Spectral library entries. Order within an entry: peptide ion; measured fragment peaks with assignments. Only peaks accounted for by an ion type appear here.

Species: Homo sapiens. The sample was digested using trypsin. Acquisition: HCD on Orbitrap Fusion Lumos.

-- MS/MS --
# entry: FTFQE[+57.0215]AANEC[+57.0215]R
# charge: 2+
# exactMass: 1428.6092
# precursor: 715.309
No.	mass/charge	RelativeIntensity [%]	assignment
1	120.081	88	immonium F
2	175.119	75	y1
3	221.128	39	a2
4	231.113	28	b2-H2O
5	578.235	26	y4
6	649.272	53	y5
7	720.309	100	y6
8	906.372	80	y7
9	1017.403	26	y8-NH3
10	1034.430	43	y8
11	1181.499	36	y9
Conf.: 90%